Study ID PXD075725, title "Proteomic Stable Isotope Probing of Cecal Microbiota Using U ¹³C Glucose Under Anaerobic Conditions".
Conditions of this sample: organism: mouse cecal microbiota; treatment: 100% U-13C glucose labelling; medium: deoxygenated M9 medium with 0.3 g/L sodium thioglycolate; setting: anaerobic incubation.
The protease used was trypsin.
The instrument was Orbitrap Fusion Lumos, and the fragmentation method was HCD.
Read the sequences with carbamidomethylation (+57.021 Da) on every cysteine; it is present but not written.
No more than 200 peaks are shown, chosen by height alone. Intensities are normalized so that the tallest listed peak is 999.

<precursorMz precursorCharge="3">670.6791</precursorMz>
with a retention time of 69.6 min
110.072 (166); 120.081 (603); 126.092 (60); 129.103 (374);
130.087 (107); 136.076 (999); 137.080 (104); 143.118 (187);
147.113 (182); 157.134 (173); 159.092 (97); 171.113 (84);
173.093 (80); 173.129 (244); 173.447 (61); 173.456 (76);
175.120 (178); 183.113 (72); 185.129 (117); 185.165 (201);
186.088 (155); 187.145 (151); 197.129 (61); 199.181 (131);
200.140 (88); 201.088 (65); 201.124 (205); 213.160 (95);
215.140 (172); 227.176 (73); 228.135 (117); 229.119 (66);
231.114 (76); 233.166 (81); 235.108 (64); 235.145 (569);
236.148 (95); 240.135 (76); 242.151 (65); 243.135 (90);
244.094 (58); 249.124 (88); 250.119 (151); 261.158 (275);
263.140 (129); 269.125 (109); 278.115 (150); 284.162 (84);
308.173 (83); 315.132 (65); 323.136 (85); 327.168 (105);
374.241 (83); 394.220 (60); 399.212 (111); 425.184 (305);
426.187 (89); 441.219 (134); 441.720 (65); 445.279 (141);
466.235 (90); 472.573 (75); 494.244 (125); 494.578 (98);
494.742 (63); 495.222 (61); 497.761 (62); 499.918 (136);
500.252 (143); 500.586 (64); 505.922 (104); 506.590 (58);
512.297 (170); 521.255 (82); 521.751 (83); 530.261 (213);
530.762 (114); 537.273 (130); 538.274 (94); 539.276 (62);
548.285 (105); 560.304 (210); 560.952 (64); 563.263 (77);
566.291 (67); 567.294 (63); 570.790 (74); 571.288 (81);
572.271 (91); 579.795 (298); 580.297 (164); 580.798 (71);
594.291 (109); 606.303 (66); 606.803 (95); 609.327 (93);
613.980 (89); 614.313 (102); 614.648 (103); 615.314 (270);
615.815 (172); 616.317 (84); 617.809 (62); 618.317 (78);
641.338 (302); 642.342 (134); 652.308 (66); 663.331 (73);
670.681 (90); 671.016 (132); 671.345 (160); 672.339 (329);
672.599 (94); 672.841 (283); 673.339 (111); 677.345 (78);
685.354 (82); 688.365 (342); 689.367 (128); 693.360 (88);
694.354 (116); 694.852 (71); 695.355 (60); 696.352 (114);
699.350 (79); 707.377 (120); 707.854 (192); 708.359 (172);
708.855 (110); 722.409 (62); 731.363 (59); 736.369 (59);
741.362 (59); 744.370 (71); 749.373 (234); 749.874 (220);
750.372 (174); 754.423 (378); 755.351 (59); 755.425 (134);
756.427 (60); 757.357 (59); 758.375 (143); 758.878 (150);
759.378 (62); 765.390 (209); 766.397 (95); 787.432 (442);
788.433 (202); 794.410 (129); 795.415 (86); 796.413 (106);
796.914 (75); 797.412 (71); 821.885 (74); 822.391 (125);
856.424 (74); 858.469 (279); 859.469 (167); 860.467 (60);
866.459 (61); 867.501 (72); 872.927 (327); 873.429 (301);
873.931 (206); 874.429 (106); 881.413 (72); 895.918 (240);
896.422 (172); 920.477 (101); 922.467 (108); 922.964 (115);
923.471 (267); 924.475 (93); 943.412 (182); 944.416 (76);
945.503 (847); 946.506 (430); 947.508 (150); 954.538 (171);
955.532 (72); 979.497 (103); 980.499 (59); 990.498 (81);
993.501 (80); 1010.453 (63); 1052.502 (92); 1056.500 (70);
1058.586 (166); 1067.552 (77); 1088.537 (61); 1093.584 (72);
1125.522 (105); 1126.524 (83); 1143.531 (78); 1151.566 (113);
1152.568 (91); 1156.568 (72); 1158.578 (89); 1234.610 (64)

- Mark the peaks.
  110.072 (Imm-H); 120.081 (Imm-F); 143.118 (a_2); 171.113 (b_2); 175.120 (y_1); 308.173 (b_3); 399.212 (y_3); 512.297 (y_4); 563.263 (b_11-H2O 2+); 572.271 (b_11 2+); 613.980 (y_16 3+); 614.313 (y_16 3+ M+1); 614.648 (y_16 3+ M+2); 641.338 (y_5); 642.342 (y_5 M+1); 670.681 (prec 3+); 671.016 (prec 3+ M+1); 671.345 (prec 3+ M+2); 677.345 (y_12-NH3 2+); 685.354 (b_13 2+); 741.362 (b_14-NH3 2+); 754.423 (y_6); 755.351 (b_7); 755.425 (y_6 M+1); 756.427 (y_6 M+2); 867.501 (y_7); 943.412 (b_9); 944.416 (b_9 M+1); 954.538 (y_8); 1056.500 (b_10); 1125.522 (b_11-H2O); 1126.524 (b_11-H2O M+1); 1143.531 (b_11)

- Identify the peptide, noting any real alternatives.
  AVHNFADMGLSILEISHR - near certain, 99%